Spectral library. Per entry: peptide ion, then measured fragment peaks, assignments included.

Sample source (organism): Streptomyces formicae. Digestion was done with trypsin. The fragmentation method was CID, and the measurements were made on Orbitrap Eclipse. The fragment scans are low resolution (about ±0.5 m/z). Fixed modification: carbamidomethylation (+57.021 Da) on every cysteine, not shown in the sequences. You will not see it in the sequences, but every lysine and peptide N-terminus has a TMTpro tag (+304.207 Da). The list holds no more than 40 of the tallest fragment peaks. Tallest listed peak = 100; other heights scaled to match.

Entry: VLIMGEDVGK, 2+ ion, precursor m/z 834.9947
376.18 <11> a1+
404.26 <23> b1+
405.31 <9>
508.29 <19> y2+
509.22 <10>
517.35 <20> b2+
607.40 <26> y3+
608.45 <14>
630.43 <28> b3+
631.45 <16>
722.50 <11> y4+
723.45 <9>
761.54 <21> b4+
762.41 <17>
800.40 <79> b5-H2O+
809.22 <100>
826.44 <17>
908.44 <17> y6+
909.44 <21>
947.50 <10> b6+
948.46 <13>
1039.49 <23> y7+
1040.50 <35>
1062.58 <16> b7+
1063.55 <28>
1152.52 <10> y8+
1153.67 <25>
1162.65 <31>
1219.67 <9>
1265.73 <10> y9+
1266.73 <44>
1440.80 <12>
1508.83 <14>
1509.80 <32>
1510.86 <10>
1511.80 <21>
1512.86 <21>
1513.85 <20>
1514.80 <35>
1515.83 <23>
Assignment confidence: 99%

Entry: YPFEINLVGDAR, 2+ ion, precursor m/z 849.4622
246.12 <7> y2+
440.27 <14> a1+
468.26 <37> b1+
591.23 <3>
702.42 <5>
712.38 <4> b3+
727.37 <3> y7-NH3+
728.44 <8>
744.41 <5> y7+
789.07 <4>
790.95 <3>
795.97 <7>
813.88 <5>
814.37 <3>
831.48 <15>
832.51 <3>
840.43 <4>
841.49 <5> b4+
857.48 <7> y8+
954.51 <5> b5+
985.47 <3>
986.49 <4> y9+
1068.60 <4> b6+
1181.64 <6> b7+
1230.65 <100> y11+
1231.63 <18> y11+ 13C
1280.67 <9> b8+
1393.65 <3>
1452.74 <50> b10+
1453.71 <4> b10+ 13C
1468.72 <5>
1523.84 <3> b11+
1536.77 <3>
1537.71 <11>
1538.71 <3>
1539.74 <3>
1540.77 <11>
1541.74 <16>
1542.74 <30>
1543.74 <12>
Assignment confidence: 99%